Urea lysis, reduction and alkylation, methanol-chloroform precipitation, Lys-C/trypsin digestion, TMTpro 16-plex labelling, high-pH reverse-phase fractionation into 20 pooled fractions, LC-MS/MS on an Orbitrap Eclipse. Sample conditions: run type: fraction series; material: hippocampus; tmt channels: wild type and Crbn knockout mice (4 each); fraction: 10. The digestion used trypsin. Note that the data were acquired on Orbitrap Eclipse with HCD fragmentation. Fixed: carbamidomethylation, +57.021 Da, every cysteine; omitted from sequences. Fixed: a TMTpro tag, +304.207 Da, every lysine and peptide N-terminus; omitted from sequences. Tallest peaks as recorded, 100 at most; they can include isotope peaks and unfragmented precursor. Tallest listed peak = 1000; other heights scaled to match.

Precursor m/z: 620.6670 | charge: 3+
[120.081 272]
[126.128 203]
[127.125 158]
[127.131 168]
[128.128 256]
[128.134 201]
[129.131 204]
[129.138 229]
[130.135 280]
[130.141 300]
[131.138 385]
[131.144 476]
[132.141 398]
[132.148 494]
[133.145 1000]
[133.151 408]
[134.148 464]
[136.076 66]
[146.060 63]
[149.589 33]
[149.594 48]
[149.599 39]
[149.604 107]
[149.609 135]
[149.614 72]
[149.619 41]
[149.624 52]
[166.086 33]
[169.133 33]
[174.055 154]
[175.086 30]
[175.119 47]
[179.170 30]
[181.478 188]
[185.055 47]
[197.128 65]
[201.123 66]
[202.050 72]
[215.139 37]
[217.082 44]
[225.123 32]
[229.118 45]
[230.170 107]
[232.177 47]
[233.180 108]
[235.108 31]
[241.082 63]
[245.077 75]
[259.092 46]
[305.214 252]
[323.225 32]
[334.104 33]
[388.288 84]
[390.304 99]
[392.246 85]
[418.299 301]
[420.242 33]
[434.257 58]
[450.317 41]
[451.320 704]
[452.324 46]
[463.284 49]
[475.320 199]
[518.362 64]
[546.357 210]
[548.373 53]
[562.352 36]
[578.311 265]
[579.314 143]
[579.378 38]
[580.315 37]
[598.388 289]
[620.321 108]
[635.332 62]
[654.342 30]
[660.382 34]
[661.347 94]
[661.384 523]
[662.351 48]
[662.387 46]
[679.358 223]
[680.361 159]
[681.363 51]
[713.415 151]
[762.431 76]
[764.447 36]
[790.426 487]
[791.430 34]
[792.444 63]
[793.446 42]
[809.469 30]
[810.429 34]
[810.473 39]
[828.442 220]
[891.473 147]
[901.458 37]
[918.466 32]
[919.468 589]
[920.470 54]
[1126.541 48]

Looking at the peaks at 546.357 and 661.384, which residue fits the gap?
Between the peaks lies a gap of 115.027, matching aspartate (D), for which the residue mass is 115.027.

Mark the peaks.
120.081: immonium F | 126.128: reporter ion | 127.125: reporter ion | 127.131: reporter ion | 128.128: reporter ion | 128.134: reporter ion | 129.131: reporter ion | 129.138: reporter ion | 130.135: reporter ion | 130.141: reporter ion | 131.138: reporter ion | 131.144: reporter ion | 132.141: reporter ion | 132.148: reporter ion | 133.145: reporter ion | 133.151: reporter ion | 134.148: reporter ion | 201.123: ID-CO internal | 217.082: DE-CO internal | 229.118: ID internal | 241.082: EE-H2O internal | 245.077: DE internal | 259.092: EE internal | 305.214: intact tag | 390.304: a1 | 418.299: b1 | 451.320: y1 | 452.324: y1 isotope | 475.320: b2 | 518.362: a3 | 546.357: b3 | 598.388: y2 | 661.384: b4 | 662.387: b4 isotope | 713.415: y3 | 762.431: a5 | 790.426: b5 | 791.430: b5 isotope | 810.429: y4-H2O | 828.442: y4 | 891.473: a6 | 901.458: b6-H2O | 919.468: b6 | 920.470: b6 isotope

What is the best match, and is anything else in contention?
1. IGADEEIDDFK, confident, 99%